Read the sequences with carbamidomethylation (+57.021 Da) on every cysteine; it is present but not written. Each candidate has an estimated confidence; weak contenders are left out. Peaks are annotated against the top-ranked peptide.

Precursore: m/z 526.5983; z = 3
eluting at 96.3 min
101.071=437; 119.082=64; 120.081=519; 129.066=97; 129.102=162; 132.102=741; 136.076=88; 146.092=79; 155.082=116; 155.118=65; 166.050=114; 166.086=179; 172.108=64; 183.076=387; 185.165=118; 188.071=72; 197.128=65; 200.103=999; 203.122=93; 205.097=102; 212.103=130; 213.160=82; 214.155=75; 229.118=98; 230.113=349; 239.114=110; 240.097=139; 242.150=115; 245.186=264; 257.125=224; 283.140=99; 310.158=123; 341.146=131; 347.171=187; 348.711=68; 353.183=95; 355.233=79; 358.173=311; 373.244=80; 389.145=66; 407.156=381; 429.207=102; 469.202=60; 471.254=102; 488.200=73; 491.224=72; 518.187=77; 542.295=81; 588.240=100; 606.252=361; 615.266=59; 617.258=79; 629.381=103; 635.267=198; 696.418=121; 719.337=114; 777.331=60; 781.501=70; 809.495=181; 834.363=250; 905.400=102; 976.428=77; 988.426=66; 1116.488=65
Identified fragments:
* 101.071 = imm Q
* 120.081 = imm F
* 132.102 = y1
* 172.108 = a2
* 183.076 = b2-NH3
* 200.103 = b2
* 205.097 = internal FG
* 212.103 = internal TQ-H2O
* 214.155 = internal QL-CO
* 229.118 = internal DL
* 230.113 = internal TQ
* 242.150 = internal QL
* 245.186 = y2
* 257.125 = internal QQ
* 347.171 = b3
* 355.233 = y3-H2O
* 358.173 = internal TQQ
* 373.244 = y3
* 407.156 = internal FGSD
* 429.207 = internal ATQQ
* 471.254 = internal TQQL
* 491.224 = b5
* 588.240 = b6-H2O
* 606.252 = b6
* 719.337 = b7
* 834.363 = b8
* 905.400 = b9
Candidates:
1. AQFGSDLDAATQQLL	0.99
Calculated mass: 1576.7733 Da
Explained intensity: 65%
Backbone bonds with an ion: 10 of 14
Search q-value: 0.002
Organism: Homo sapiens
Measured neutral mass: 1576.773 Da

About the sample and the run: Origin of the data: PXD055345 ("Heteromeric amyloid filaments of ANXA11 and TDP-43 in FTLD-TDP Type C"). The sample was obtained from Homo sapiens. The sample: material: prefrontal cortex, sarkosyl-insoluble filament extract; clinical group: FTLD-TDP type C; extract: sarkosyl-insoluble, chymotrypsin digest; fraction: 3. Digestion: chymotrypsin. Recorded with HCD fragmentation (instrument: Q Exactive Plus).